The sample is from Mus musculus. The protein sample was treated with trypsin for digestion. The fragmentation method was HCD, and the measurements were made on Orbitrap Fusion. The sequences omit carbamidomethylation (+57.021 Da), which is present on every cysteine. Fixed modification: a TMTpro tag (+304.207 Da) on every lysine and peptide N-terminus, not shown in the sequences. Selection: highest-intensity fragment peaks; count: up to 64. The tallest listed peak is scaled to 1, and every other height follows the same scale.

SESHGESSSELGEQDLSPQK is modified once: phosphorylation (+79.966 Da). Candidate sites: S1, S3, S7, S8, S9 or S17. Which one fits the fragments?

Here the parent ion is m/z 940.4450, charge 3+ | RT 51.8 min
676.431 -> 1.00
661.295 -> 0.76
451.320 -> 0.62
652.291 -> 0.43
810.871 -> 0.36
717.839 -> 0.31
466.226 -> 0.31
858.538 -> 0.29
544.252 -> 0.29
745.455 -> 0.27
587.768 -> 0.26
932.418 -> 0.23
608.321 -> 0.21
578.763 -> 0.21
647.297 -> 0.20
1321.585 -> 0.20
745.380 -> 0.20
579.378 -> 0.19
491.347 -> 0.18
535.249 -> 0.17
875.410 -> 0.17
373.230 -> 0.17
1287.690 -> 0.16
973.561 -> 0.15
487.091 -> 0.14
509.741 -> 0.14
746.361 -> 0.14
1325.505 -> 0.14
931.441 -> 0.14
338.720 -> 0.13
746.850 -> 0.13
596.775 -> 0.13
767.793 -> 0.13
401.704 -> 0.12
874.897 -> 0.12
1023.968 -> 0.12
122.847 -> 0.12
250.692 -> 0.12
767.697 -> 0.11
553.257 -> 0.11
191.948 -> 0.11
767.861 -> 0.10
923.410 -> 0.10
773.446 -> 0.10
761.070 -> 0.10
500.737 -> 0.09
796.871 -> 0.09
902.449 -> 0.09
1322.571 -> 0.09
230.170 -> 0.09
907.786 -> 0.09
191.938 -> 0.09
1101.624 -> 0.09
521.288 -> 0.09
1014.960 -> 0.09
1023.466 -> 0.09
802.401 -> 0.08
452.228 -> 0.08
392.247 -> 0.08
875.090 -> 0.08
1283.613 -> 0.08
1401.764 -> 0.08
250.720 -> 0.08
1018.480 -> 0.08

The ion evidence from b10++ at 661.295, b11++ at 717.839 and b13++ at 810.871 matches a modified S17 and not a modification on S9. When tested against b10++ at 661.295, b11++ at 717.839 and b13++ at 810.871, the placement at S17 holds and the placement at S8 does not. The observation of b10++ at 661.295, b11++ at 717.839 and b13++ at 810.871 is consistent with S17 and inconsistent with S7. Modified at S17: SESHGESSSELGEQDLS(ph)PQK.

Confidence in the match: 0.99
Peak annotations: y1 = 451.320, y2 = 579.378, y3 = 676.431, y3++ = 338.720, b1 = 392.247, b2 = 521.288, b3 = 608.321, b4 = 745.380, b5 = 802.401, b5++ = 401.704, b6 = 931.441, b6++ = 466.226, b7 = 1018.480, b7++ = 509.741, b8++ = 553.257, b9++ = 596.775, b10 = 1321.585, b10++ = 661.295, b11++ = 717.839, b13++ = 810.871, b14++ = 874.897, b15++ = 932.418, y4-H3PO4 = 745.455, y4-H3PO4++ = 373.230, y5-H3PO4 = 858.538, y6-H3PO4 = 973.561, y7-H3PO4 = 1101.624, y9-H3PO4 = 1287.690, b7-H2O++ = 500.737, b8-H2O++ = 544.252, b9-H2O++ = 587.768, b10-H2O++ = 652.291, b15-H2O++ = 923.410, b17-H3PO4++ = 1023.466, precursor-H3PO4+++ = 907.786, b17-H3PO4++ isotope = 1023.968